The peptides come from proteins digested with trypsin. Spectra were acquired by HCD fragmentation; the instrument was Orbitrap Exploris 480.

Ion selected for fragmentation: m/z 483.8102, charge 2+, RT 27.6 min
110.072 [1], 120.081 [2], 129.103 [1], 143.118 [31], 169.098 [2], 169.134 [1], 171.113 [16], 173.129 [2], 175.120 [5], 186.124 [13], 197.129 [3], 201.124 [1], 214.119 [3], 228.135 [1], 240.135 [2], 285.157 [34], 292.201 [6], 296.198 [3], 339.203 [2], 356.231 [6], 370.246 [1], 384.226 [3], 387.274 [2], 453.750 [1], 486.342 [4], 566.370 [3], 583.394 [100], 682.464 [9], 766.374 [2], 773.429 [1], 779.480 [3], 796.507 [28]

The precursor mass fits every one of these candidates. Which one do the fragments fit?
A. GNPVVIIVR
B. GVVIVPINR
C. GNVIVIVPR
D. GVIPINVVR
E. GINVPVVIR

E, GINVPVVIR.

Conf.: confident
Peak identities: 175.120 -> y1, 387.274 -> y3, 486.342 -> y4, 583.394 -> y5, 292.201 -> y5++, 682.464 -> y6, 796.507 -> y7, 171.113 -> b2, 285.157 -> b3, 384.226 -> b4, 370.246 -> y3-NH3, 566.370 -> y5-NH3, 779.480 -> y7-NH3, 143.118 -> a2, 356.231 -> a4, 169.134 -> VP-CO internal, 186.124 -> NV-CO internal, 197.129 -> VP internal, 214.119 -> NV internal, 228.135 -> IN internal, 296.198 -> VPV internal